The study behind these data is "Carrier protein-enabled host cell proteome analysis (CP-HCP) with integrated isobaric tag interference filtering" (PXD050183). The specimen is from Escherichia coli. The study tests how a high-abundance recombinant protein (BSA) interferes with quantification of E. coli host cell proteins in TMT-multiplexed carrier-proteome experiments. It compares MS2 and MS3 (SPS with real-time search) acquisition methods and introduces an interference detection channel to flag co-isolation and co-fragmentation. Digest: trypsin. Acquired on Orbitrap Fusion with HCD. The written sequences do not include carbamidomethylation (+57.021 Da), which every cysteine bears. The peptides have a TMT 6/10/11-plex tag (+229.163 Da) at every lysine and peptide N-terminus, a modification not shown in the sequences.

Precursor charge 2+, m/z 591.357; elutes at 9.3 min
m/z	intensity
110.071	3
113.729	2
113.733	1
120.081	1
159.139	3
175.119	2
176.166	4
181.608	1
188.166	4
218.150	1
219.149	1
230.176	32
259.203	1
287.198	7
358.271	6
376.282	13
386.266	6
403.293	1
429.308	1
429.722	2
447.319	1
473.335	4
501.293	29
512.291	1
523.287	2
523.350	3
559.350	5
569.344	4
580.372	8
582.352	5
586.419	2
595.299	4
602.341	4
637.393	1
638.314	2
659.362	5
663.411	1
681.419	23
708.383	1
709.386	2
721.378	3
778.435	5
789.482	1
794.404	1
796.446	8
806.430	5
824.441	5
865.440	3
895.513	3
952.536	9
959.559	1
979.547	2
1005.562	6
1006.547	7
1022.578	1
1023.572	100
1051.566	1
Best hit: GVDTGFK, 99%
PTMs: only the fixed ones
Chemical formula: C48[13C]8H90N10[15N]2O15
Bond coverage: 6 of 6
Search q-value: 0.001
Observed mass: 1180.699 Da
Residues whose order the peaks leave open: none
Fragment annotation: imm(F) 120.081; a1 259.203; b1 287.198; a2 358.271; y1 376.282; b2 386.266; b3 501.293; y2 523.350; y3 580.372; p-H2O(2+) 582.352; b4 602.341; b5 659.362; y4-H2O 663.411; y4 681.419; y5-H2O 778.435; y5 796.446; b6 806.430; y6 895.513